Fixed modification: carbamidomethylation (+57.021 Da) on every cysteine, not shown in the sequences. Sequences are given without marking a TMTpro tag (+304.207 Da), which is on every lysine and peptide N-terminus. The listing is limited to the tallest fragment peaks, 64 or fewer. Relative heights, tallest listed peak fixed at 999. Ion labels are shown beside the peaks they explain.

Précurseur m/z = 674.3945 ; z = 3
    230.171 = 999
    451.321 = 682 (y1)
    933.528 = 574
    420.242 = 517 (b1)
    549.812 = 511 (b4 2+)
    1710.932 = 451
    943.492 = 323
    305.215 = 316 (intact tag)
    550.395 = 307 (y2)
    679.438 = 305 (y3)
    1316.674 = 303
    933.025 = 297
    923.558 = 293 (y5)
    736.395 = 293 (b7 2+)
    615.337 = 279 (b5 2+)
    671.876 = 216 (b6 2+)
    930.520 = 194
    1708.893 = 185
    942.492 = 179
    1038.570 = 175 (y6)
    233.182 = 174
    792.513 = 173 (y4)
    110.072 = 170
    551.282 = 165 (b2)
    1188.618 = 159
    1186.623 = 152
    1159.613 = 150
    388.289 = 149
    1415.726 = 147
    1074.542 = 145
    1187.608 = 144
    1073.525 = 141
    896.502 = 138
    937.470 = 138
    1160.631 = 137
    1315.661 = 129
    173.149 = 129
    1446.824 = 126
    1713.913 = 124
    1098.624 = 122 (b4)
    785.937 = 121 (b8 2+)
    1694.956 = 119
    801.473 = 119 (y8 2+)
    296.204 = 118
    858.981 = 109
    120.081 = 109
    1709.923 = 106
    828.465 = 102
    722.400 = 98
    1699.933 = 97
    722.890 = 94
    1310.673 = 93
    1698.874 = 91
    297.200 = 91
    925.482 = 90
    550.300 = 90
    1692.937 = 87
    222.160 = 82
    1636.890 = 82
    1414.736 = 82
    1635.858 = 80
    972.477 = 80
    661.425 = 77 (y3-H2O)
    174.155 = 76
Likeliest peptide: DMKDMLEVK
Match confidence: 0.99
Alternative assignments: none
Modified residues: only the fixed ones
Elemental formula: C70[13C]21H156N14[15N]6O25S2
Error: +4.9 ppm
Cleavages seen: 8 of 8
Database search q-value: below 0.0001
From protein: ERC protein 2 (Erc2, Q6PH08)
Residues: 529-537
Taxon: Mus musculus
Order taken from the database: none

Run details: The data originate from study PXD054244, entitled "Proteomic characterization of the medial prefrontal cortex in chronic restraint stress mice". Source species: Mus musculus. Conditions of this sample: material: medial prefrontal cortex. Enzyme: trypsin. The peptides were measured on Orbitrap Fusion Lumos.